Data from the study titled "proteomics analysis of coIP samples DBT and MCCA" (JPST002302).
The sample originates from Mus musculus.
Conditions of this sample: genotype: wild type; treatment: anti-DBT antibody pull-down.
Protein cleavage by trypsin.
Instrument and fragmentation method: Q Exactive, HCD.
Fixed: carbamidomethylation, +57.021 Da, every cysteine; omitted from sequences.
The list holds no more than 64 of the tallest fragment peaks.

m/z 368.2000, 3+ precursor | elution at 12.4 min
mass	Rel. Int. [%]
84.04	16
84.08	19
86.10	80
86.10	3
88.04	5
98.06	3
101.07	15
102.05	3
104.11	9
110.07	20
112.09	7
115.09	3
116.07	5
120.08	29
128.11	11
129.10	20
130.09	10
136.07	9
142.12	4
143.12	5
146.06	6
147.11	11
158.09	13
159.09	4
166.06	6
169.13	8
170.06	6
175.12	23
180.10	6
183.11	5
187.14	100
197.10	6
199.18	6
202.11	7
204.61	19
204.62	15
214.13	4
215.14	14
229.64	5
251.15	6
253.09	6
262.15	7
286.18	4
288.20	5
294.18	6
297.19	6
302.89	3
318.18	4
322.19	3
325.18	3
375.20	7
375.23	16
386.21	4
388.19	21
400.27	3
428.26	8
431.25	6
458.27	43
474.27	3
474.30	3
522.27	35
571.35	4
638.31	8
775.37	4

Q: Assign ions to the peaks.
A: 147.11 is y1 +K, 294.18 is y2 +F, 638.31 is y5 +DTQ, 775.37 is y6 +H, 388.19 is y6(2+), 215.14 is b2 +TI, 129.10 is y1-H2O, 130.09 is y1-NH3, 187.14 is a2, 251.15 is internal IH, 253.09 is internal HD, 84.04 is imm. Q-NH3, 84.08 is imm. K-NH3, 86.10 is imm. L/I, 88.04 is imm. D, 101.07 is imm. Q, 110.07 is imm. H, 120.08 is imm. F

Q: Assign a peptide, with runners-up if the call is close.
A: TIIHDTQFK
How sure: firm, 99%